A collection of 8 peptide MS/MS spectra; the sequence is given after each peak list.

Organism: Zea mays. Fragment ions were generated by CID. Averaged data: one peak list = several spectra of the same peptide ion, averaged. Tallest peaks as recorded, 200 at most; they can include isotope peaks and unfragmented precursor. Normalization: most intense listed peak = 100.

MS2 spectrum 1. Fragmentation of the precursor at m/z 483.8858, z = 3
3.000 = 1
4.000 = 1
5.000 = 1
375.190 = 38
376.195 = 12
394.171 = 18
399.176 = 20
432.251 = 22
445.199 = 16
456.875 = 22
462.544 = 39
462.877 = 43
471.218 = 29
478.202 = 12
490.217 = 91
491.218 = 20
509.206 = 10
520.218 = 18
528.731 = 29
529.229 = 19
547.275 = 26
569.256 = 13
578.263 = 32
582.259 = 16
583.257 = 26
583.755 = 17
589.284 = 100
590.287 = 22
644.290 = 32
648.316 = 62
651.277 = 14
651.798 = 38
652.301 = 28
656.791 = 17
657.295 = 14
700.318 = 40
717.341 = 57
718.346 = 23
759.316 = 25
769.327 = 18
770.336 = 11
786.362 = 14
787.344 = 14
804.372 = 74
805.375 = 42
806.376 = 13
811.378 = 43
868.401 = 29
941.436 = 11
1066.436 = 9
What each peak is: y3 = 375.19; y4 = 490.22; y5 = 589.28; y6 = 717.34; y7 = 804.37; y8 = 941.44; y8²⁺ = 471.22; y9²⁺ = 528.73; y10²⁺ = 578.26; y11²⁺ = 651.80; b3 = 394.17; y6-NH3 = 700.32; y7-H2O = 786.36; y7-NH3 = 787.34; y9-NH3²⁺ = 520.22; y10-H2O²⁺ = 569.26; b4-CH4SO = 445.20; b5-CH4SO = 582.26; prec-CH4SO³⁺ = 462.54; prec-NH3³⁺ = 478.20; y3+i = 376.20; prec-CH4SO³⁺+i = 462.88; y4+i = 491.22; y9²⁺+i = 529.23; y5+i = 590.29; y11²⁺+i = 652.30; y6+i = 718.35; y7+i = 805.38; y7+2i = 806.38
Best match: M[+15.9949]FVDHSQVDAER, probability 99%
Molecular formula: C60H92N18O22S
Share of listed intensity explained: 69%

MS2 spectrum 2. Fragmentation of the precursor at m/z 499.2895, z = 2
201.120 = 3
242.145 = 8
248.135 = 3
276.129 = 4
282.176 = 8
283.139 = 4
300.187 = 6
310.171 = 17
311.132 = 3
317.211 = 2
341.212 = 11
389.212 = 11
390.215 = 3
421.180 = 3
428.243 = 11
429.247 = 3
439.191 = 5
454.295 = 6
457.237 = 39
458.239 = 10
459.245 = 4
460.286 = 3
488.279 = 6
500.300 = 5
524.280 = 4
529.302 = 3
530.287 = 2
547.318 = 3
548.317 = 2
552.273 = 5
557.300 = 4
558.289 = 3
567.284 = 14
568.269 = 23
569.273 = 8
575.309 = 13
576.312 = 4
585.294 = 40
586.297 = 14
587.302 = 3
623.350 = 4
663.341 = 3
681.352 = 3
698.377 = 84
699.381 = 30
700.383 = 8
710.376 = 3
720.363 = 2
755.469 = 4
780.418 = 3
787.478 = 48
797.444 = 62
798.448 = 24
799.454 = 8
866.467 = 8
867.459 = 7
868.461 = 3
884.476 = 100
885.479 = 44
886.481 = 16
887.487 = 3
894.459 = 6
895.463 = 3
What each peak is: y2 = 310.17; y3 = 457.24; y4 = 585.29; y5 = 698.38; y6 = 797.44; y7 = 884.48; b2 = 201.12; b3 = 300.19; y4-H2O = 567.28; y4-NH3 = 568.27; y5-NH3 = 681.35; y6-NH3 = 780.42; y7-H2O = 866.47; b3-H2O = 282.18; internal LQ = 242.15; internal QF-CO = 248.14; internal QF = 276.13; internal FY-CO = 283.14; internal FY = 311.13; internal VLQ = 341.21; internal LQF = 389.21; internal SVLQ = 428.24; internal QFY = 439.19; internal VLQF = 488.28; internal LQFY = 552.27; internal LQF+i = 390.22; internal SVLQ+i = 429.25; y3+i = 458.24; y3+2i = 459.25; y4-NH3+i = 569.27; y4+i = 586.30; y4+2i = 587.30; y5+i = 699.38; y5+2i = 700.38; y6+i = 798.45; y6+2i = 799.45; y7-H2O+i = 867.46; y7-H2O+2i = 868.46; y7+i = 885.48; y7+2i = 886.48; y7+3i = 887.49
Best match: LSVLQFYK, probability 99%
Molecular formula: C49H76N10O12
Share of listed intensity explained: 84%

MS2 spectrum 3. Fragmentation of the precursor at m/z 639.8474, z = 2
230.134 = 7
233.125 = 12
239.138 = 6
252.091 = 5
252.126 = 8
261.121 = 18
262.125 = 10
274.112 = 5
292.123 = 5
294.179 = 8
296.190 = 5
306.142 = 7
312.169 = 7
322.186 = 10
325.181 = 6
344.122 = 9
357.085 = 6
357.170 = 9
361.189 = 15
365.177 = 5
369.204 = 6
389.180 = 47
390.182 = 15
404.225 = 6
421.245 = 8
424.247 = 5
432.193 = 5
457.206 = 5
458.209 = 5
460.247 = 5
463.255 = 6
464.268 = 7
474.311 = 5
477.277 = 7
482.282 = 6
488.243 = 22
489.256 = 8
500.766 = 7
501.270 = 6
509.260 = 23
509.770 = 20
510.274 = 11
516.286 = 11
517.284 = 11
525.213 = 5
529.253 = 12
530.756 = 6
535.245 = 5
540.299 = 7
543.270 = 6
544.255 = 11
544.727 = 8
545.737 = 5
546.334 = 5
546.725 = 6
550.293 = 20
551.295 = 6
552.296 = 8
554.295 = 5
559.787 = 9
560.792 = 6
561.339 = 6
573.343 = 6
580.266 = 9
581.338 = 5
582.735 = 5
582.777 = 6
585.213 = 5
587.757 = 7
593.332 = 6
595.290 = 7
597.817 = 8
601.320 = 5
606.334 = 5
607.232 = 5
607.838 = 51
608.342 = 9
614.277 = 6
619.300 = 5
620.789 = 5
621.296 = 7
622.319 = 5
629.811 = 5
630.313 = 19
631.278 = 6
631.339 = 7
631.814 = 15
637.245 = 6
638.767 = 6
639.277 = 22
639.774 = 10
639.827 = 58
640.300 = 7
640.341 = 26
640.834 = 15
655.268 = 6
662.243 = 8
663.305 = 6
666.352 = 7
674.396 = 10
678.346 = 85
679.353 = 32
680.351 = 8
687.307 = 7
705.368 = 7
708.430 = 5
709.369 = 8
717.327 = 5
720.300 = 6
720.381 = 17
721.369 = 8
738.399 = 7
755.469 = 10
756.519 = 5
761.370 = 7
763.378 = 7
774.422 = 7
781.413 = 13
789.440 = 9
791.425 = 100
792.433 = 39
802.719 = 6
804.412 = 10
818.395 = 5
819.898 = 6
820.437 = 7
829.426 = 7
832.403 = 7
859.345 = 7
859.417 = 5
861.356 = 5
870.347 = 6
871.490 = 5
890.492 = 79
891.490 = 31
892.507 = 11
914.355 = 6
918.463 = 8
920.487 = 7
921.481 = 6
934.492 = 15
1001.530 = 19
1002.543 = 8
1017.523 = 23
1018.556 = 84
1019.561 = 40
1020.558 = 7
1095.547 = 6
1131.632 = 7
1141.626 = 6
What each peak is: y2 = 322.19; y3 = 421.25; y4 = 550.29; y5 = 678.35; y6 = 791.43; y7 = 890.49; y8 = 1018.56; y8²⁺ = 509.77; y9 = 1131.63; b2 = 261.12; b3 = 389.18; b4 = 488.24; b5 = 601.32; y3-NH3 = 404.23; y8-NH3 = 1001.53; y8-H2O²⁺ = 500.77; b3-CH4SO = 325.18; b4-CH4SO = 424.25; a2 = 233.13; a3 = 361.19; a4 = 460.25; prec-CH4SO²⁺ = 607.84; prec²⁺ = 639.83; internal QEV = 357.17; b3+i = 390.18; y8-H2O²⁺+i = 501.27; y8²⁺+i = 510.27; y4+i = 551.30; prec-CH4SO²⁺+i = 608.34; y5+i = 679.35; y5+2i = 680.35; y6+i = 792.43; y7+i = 891.49; y7+2i = 892.51; y8-NH3+i = 1002.54; y8+i = 1019.56; y8+2i = 1020.56
Best match: M[+15.9949]LQVIQEVFR, probability 99%
Molecular formula: C57H95N15O16S
Share of listed intensity explained: 51%

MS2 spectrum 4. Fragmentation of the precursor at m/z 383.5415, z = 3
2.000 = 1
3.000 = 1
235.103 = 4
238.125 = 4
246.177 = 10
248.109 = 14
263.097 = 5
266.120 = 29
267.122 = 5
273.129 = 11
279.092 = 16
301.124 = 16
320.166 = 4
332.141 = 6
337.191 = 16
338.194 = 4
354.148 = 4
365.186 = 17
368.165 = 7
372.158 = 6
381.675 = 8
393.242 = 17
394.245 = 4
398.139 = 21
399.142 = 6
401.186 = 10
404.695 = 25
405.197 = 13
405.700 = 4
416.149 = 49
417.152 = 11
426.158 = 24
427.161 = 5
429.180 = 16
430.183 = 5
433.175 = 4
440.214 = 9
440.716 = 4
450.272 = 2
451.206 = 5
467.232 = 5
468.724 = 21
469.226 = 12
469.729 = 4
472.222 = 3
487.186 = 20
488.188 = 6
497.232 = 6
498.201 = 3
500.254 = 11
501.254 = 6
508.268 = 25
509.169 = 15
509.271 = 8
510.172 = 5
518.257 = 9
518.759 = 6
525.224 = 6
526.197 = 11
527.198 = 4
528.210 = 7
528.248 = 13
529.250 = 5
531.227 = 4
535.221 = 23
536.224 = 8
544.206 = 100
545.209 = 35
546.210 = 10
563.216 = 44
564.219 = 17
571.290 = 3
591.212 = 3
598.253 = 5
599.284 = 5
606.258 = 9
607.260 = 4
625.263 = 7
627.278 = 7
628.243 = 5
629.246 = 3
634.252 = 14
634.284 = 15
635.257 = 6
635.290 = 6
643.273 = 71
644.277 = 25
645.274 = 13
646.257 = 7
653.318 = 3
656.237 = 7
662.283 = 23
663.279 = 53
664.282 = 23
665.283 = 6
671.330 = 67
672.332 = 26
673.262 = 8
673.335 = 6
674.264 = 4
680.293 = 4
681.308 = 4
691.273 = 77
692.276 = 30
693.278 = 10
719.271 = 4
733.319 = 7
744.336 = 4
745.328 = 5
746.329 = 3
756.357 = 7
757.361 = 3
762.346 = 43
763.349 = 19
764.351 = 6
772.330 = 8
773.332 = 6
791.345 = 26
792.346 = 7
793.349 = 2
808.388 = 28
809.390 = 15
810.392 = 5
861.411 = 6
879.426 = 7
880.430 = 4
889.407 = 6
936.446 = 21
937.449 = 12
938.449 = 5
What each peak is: y2 = 246.18; y3 = 393.24; y4 = 508.27; y5 = 671.33; y6 = 808.39; y6²⁺ = 404.70; y7 = 879.43; y7²⁺ = 440.21; y8 = 936.45; y8²⁺ = 468.72; y9²⁺ = 518.26; b7 = 756.36; y5-H2O = 653.32; y7-H2O = 861.41; internal GAH = 266.12; internal VGAH = 365.19; internal AHY = 372.16; internal HYD = 416.15; internal YDF = 426.16; internal GAHY = 429.18; internal AHYD = 487.19; internal YDFV = 525.22; internal HYDF = 563.22; internal GAH+i = 267.12; y3+i = 394.25; y6²⁺+i = 405.20; y6²⁺+2i = 405.70; internal HYD+i = 417.15; internal YDF+i = 427.16; internal GAHY+i = 430.18; y7²⁺+i = 440.72; y8²⁺+i = 469.23; y8²⁺+2i = 469.73; internal AHYD+i = 488.19; y4+i = 509.27; y9²⁺+i = 518.76; internal HYDF+i = 564.22; y5+i = 672.33; y5+2i = 673.34; b7+i = 757.36; y6+i = 809.39; y6+2i = 810.39; y7+i = 880.43; y8+i = 937.45; y8+2i = 938.45
Best match: LVGAHYDFVK, probability 99%
Molecular formula: C55H81N13O14
Share of listed intensity explained: 38%

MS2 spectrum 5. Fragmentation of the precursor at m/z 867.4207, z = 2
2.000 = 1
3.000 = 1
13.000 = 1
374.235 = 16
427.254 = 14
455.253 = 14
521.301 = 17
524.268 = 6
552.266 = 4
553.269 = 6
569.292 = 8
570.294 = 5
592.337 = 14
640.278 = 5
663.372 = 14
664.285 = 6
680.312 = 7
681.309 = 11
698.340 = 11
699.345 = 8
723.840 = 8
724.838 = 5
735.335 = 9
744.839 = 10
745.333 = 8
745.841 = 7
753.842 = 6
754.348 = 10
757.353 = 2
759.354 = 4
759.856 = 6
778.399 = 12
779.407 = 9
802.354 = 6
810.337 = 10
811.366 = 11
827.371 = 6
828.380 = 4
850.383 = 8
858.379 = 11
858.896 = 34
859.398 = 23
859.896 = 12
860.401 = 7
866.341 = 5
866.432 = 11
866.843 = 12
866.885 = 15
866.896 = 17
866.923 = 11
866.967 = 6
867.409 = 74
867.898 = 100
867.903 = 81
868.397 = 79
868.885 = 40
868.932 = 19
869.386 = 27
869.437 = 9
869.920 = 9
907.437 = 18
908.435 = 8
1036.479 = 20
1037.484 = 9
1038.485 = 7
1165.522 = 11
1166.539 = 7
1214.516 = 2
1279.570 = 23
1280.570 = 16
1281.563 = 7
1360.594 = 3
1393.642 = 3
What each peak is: y3 = 374.24; y4 = 521.30; y5 = 592.34; y6 = 663.37; y7 = 778.40; y8 = 907.44; y9 = 1036.48; y10 = 1165.52; y11 = 1279.57; y11²⁺ = 640.28; y13²⁺ = 753.84; b4 = 455.25; b5 = 569.29; b6 = 698.34; b7 = 827.37; b12 = 1360.59; y13-H2O²⁺ = 744.84; y14-NH3²⁺ = 802.35; b5-NH3 = 552.27; b6-NH3 = 681.31; b7-NH3 = 810.34; a4 = 427.25; prec-NH3²⁺ = 858.90; prec²⁺ = 867.41; b5+i = 570.29; b6+i = 699.35; y13-H2O²⁺+i = 745.33; y13-H2O²⁺+2i = 745.84; y13²⁺+i = 754.35; y7+i = 779.41; b7+i = 828.38; prec-NH3²⁺+i = 859.40; prec-NH3²⁺+2i = 859.90; prec-NH3²⁺+3i = 860.40; prec²⁺+i = 867.90; prec²⁺+i = 867.90; prec²⁺+2i = 868.40; prec²⁺+3i = 868.89; y8+i = 908.44; y9+i = 1037.48; y9+2i = 1038.49; y10+i = 1166.54; y11+i = 1280.57; y11+2i = 1281.56
Best match: LNNLNEEEDAAFNIK, probability 99%
Molecular formula: C74H116N20O28
Share of listed intensity explained: 77%

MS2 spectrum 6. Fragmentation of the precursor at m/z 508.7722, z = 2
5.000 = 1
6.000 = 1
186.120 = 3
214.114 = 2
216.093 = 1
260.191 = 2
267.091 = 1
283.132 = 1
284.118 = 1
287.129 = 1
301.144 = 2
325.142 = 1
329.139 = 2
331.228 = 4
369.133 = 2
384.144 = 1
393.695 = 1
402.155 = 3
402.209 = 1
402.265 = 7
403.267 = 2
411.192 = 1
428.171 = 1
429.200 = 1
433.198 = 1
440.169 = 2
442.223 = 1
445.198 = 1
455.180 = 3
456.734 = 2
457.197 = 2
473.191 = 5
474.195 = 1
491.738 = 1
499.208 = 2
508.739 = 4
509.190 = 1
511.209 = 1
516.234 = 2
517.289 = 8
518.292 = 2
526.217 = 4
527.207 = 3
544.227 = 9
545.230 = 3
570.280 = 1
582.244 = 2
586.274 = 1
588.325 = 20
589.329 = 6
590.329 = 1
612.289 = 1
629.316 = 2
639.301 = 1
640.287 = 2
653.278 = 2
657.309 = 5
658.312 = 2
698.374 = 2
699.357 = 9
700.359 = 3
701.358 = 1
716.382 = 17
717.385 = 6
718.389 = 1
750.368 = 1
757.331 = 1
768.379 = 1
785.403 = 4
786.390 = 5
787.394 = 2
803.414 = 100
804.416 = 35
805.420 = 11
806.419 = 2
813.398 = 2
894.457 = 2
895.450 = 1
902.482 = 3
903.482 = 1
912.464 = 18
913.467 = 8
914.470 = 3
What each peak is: y2 = 260.19; y3 = 331.23; y4 = 402.27; y5 = 517.29; y6 = 588.33; y7 = 716.38; y8 = 803.41; y8²⁺ = 402.21; y9 = 902.48; b2 = 214.11; b3 = 301.14; b4 = 429.20; b8 = 757.33; y7-H2O = 698.37; y7-NH3 = 699.36; y8-H2O = 785.40; y8-NH3 = 786.39; y8-NH3²⁺ = 393.70; b3-H2O = 283.13; b3-NH3 = 284.12; b4-H2O = 411.19; a2 = 186.12; internal SQ = 216.09; internal SQA = 287.13; internal ADAA = 329.14; internal SQAD = 402.16; y4+i = 403.27; y5+i = 518.29; y6+i = 589.33; y6+2i = 590.33; y7-NH3+i = 700.36; y7-NH3+2i = 701.36; y7+i = 717.39; y7+2i = 718.39; y8-NH3+i = 787.39; y8+i = 804.42; y8+2i = 805.42; y8+3i = 806.42; y9+i = 903.48
Best match: NVSQADAALK, probability 99%
Molecular formula: C42H73N13O16
Share of listed intensity explained: 71%

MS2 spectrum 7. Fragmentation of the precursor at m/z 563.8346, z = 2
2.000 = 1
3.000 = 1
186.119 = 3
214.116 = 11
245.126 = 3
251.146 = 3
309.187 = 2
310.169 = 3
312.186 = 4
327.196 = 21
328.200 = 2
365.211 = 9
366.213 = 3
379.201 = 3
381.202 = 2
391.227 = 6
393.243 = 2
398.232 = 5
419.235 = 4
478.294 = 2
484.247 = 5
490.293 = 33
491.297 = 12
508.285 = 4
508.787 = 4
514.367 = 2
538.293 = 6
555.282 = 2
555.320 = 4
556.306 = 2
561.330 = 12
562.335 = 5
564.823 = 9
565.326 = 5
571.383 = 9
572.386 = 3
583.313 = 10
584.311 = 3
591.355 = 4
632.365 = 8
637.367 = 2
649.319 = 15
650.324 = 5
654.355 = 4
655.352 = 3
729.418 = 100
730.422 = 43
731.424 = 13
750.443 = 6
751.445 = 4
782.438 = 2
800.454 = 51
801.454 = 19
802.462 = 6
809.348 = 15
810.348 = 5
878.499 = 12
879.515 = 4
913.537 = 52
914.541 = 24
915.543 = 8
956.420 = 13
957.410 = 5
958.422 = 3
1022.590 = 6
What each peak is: y3 = 393.24; y4 = 490.29; y5 = 561.33; y6 = 632.37; y7 = 729.42; y7²⁺ = 365.21; y8 = 800.45; y9 = 913.54; b2 = 214.12; b3 = 327.20; b4 = 398.23; b3-H2O = 309.19; b3-NH3 = 310.17; b4-NH3 = 381.20; a2 = 186.12; prec-NH3²⁺ = 555.32; internal PF = 245.13; internal PAAPF = 484.25; internal PAAPFV = 583.31; b3+i = 328.20; y4+i = 491.30; y5+i = 562.34; internal PAAPFV+i = 584.31; y7+i = 730.42; y7+2i = 731.42; y8+i = 801.45; y8+2i = 802.46; y9+i = 914.54; y9+2i = 915.54
Best match: NVLAPAAPFVK, probability 99%
Molecular formula: C54H87N13O13
Share of listed intensity explained: 73%

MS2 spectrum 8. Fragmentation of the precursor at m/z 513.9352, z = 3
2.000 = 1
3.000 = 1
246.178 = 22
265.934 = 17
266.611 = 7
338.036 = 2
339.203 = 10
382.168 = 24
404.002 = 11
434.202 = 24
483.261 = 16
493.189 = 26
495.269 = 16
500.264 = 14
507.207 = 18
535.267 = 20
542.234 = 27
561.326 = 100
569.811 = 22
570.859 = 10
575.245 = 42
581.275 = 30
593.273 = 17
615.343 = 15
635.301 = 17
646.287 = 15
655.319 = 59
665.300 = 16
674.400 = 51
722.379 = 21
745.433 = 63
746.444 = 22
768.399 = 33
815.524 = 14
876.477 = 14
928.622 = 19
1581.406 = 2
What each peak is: y2 = 246.18; y5 = 561.33; y6 = 674.40; y7 = 745.43; y8 = 876.48; b6 = 593.27; b6-H2O = 575.25; b7-H2O = 646.29; y7+i = 746.44
Best match: MASFVGAMAISDLVK, probability 90%
Molecular formula: C68H114N16O20S2
Share of listed intensity explained: 41%